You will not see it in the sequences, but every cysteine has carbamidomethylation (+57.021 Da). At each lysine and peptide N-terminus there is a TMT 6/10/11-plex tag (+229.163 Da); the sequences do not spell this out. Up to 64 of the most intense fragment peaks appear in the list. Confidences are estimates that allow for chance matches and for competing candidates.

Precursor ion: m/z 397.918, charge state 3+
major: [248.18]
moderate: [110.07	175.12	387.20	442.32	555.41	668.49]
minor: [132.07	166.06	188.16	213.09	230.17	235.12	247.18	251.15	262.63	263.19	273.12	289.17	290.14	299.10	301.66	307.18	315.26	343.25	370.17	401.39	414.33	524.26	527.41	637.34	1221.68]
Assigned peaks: imm H 110.07; y1 175.12; internal PD 213.09; whole tag 230.17; internal HP 235.12; internal IH 251.15; y4++ 262.63; y2-NH3 273.12; y2 290.14; a1 315.26; b1 343.25; y3-NH3 370.17; y3 387.20; a2 414.33; b2 442.32; y4 524.26; a3 527.41; b3 555.41; y5 637.34; b4 668.49
Leading candidate: LVIIHPDR
Confidence in the match: 0.99
Chemical formula: C52[13C]4H95N14[15N]O13
Share of listed intensity explained: 60%
Cleavages seen: 7 of 7
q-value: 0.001
Observed mass: 1190.732 Da
Residues the ladder does not order: none

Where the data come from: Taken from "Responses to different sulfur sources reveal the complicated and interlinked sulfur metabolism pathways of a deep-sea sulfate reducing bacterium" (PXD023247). The analysed material came from Oceanidesulfovibrio marinus. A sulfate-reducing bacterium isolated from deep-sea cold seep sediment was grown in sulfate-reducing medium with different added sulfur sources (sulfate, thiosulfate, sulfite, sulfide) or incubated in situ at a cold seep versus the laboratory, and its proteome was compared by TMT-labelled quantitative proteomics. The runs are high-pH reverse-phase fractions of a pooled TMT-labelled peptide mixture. Experimental condition: run type: fraction series; strain: CS1; material: cells. The sample was digested using trypsin. MS/MS on Q Exactive Plus, fragmentation by HCD.